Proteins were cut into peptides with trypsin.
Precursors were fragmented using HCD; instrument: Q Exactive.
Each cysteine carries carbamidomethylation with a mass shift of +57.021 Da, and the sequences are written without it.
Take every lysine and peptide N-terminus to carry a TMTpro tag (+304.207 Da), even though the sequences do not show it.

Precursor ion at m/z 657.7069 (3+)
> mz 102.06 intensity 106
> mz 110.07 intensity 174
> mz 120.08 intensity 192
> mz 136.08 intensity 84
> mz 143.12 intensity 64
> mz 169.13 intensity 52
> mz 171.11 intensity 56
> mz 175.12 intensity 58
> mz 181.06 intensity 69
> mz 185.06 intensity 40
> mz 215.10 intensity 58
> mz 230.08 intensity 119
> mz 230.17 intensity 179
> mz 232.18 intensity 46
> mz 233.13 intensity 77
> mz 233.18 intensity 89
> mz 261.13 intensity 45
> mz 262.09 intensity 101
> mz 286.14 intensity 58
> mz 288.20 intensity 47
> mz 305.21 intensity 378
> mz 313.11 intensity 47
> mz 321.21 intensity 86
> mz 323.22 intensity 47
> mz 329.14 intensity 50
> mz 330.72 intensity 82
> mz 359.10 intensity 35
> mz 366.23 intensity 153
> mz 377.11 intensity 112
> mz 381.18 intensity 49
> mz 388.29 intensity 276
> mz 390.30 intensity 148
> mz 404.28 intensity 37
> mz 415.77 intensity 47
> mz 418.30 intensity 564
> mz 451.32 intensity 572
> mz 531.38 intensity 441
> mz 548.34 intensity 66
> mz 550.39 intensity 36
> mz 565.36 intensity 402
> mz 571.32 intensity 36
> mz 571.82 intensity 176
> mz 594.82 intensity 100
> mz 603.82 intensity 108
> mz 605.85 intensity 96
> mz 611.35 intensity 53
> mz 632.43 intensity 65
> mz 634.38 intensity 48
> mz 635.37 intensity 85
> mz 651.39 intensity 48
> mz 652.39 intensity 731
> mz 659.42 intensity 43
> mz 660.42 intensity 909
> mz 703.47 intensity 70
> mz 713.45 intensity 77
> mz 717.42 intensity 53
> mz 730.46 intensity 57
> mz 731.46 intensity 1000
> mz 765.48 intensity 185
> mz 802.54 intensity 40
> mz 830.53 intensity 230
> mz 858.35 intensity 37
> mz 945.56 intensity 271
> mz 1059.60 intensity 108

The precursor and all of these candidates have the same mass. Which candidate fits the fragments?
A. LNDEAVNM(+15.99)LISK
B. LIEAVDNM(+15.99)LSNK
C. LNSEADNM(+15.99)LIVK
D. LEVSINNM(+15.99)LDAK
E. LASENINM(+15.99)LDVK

B, sequence LIEAVDNM(+15.99)LSNK. Matched b and y ions per candidate: 2 for A, 11 for B, 3 for C, 2 for D and 3 for E.

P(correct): 0.99
Fragment ions: 731.46 is b4, 660.42 is b3, 652.39 is y3, 451.32 is y1, 418.30 is b1, 531.38 is b2, 565.36 is y2, 305.21 is intact tag, 945.56 is b6, 830.53 is b5, 765.48 is y4, 390.30 is a1, 230.08 is int. DN, 377.11 is int. DNM(+15.99), 1059.60 is b7, 102.06 is Imm-E, 262.09 is int. NM(+15.99), 635.37 is y3-NH3, 233.13 is int. M(+15.99)L-CO, 713.45 is b4-H2O, 703.47 is a4, 548.34 is y2-NH3, 632.43 is a3, 143.12 is int. AV-CO, 215.10 is int. VD, 286.14 is int. AVD, 171.11 is int. AV, 329.14 is int. VDN, 634.38 is y3-H2O, 261.13 is int. M(+15.99)L, 802.54 is a5